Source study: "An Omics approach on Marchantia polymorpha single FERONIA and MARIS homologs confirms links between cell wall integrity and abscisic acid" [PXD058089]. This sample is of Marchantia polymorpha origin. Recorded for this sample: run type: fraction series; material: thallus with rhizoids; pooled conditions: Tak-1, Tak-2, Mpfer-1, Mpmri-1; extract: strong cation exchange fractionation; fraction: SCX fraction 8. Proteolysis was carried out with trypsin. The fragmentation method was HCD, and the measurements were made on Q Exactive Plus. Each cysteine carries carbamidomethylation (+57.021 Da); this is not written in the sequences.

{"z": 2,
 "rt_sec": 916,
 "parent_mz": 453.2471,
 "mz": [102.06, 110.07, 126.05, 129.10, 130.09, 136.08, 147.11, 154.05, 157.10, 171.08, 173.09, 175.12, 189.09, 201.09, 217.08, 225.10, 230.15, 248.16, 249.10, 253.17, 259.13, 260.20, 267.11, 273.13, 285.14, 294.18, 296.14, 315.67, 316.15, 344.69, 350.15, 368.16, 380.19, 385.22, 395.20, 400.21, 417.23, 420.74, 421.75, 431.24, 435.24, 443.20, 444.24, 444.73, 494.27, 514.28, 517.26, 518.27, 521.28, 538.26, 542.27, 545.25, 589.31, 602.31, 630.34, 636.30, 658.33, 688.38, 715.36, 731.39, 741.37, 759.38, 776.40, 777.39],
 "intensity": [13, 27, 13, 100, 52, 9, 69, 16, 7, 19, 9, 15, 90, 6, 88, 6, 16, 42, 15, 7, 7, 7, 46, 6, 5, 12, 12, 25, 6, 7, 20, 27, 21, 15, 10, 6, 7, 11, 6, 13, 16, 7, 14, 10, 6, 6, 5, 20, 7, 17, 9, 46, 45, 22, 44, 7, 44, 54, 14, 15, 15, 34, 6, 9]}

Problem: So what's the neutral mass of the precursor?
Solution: 904.480 Da, where the mass equals 2 times (m/z − 1.00728).

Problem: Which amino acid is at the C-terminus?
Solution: The residue is lysine (K).

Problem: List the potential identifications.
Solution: LRDCITK
ID confidence: almost certain

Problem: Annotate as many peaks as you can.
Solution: {"147.11": "y1", "248.16": "y2", "521.28": "y4", "636.30": "y5", "385.22": "b3", "545.25": "b4", "273.13": "b4 2+", "658.33": "b5", "759.38": "b6", "380.19": "b6 2+", "129.10": "y1-H2O", "130.09": "y1-NH3", "230.15": "y2-H2O", "253.17": "b2-NH3", "741.37": "b6-H2O", "517.26": "a4", "630.34": "a5", "731.39": "a6", "444.24": "parent-H2O 2+", "444.73": "parent-NH3 2+"}

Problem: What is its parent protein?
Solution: ATP-dependent Clp protease proteolytic subunit (clpP, P12208), residues 150 to 156.

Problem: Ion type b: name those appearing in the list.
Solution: b3, b4, b5 and b6.

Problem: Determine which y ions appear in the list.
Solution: y1, y2, y4 and y5.

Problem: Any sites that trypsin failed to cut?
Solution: 1 missed: after R2.